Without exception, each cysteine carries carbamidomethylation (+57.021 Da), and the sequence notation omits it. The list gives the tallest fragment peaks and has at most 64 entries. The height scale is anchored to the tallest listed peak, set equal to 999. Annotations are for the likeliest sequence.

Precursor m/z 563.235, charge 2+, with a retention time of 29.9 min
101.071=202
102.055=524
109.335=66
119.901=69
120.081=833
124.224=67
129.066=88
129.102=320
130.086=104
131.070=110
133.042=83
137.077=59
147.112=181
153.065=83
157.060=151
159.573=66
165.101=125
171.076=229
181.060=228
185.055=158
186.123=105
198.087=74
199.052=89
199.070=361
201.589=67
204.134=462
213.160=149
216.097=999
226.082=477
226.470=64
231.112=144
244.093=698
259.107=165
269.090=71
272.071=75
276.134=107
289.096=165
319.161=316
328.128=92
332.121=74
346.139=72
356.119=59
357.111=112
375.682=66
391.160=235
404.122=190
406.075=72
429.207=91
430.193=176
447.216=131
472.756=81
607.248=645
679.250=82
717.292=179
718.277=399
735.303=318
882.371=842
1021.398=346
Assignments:
- 101.071: immonium Q
- 102.055: immonium E
- 120.081: immonium F
- 129.102: y1-H2O
- 130.086: y1-NH3
- 133.042: immonium C(cam)
- 147.112: y1
- 186.123: y2-H2O
- 204.134: y2
- 216.097: a2
- 226.082: b2-H2O
- 244.093: b2
- 276.134: int FQ
- 289.096: int QC
- 319.161: y3
- 391.160: b3
- 404.122: int CQD
- 429.207: y4-H2O
- 430.193: y4-NH3
- 447.216: y4
- 607.248: y5
- 679.250: b5
- 717.292: y6-H2O
- 718.277: y6-NH3
- 735.303: y6
- 882.371: y7
Best hit: NEFQCQDGK
Reliability: 0.99
Modifications: only the fixed ones
Chemical formula: C45H68N14O18S
Matched intensity: 70%
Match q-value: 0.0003
Protein's organism: Homo sapiens
Neutral mass: 1124.455 Da
Residues the ladder does not order: N1-E2

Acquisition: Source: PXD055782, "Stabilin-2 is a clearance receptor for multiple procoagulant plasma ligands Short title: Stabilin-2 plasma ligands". The sample was sourced from Homo sapiens. Sample details: material: cultured cells incubated with human plasma; treatment: human plasma and biotin (TurboID proximity labeling); extract: streptavidin pull-down of biotinylated proteins. The sample was digested using trypsin. Fragmentation: HCD; instrument: Q Exactive.